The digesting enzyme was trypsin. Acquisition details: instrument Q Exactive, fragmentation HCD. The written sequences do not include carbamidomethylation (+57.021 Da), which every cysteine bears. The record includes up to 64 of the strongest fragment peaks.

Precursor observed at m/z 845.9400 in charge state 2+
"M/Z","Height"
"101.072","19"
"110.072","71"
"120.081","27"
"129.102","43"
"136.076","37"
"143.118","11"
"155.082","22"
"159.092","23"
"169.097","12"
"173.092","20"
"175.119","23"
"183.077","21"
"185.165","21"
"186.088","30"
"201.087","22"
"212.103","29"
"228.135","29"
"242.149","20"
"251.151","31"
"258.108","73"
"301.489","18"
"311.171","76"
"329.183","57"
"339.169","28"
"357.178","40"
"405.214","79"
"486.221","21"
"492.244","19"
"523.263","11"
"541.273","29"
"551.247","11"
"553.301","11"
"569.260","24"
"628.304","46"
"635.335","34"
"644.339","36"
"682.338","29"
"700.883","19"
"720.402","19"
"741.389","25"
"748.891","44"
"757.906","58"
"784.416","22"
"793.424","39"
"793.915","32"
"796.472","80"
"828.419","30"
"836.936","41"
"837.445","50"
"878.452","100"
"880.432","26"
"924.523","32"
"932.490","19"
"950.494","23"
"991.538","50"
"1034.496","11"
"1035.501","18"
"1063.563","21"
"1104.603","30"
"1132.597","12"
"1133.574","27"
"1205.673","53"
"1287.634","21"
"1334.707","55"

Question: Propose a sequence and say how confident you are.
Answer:
1. EAGVETLIHISHLNAS, confident, 99%

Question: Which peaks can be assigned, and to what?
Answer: 878.452 (y8); 258.108 (b3); 110.072 (Imm-H); 757.906 (b14++); 329.183 (a4); 1334.707 (y12); 1205.673 (y11); 991.538 (y9); 837.445 (prec-NH3++); 628.304 (y6); 748.891 (b14-H2O++); 836.936 (prec-H2O++); 357.178 (b4); 793.424 (b15++); 644.339 (b12++); 635.335 (b12-H2O++); 251.151 (internal IH); 1104.603 (y10); 186.088 (internal NA); 682.338 (b7-H2O); 541.273 (y5); 228.135 (internal LN); 339.169 (b4-H2O); 741.389 (y7); 569.260 (b6-H2O); 950.494 (b9); 784.416 (b15-H2O++); 201.087 (b2); 1063.563 (b10); 486.221 (b5); 183.077 (b2-H2O); 173.092 (a2); 700.883 (b13++); 932.490 (b9-H2O); 1132.597 (b11-H2O); 523.263 (y5-H2O)

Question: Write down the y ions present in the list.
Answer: y5, y6, y7, y8, y9, y10, y11 and y12.

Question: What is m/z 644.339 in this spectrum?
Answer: Identity of m/z 644.339: b12++ - the first 12 residues (EAGVETLIHISH), charge 2+.

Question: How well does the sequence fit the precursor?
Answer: Calculation gives m/z 845.9416, hence an error of -1.9 ppm.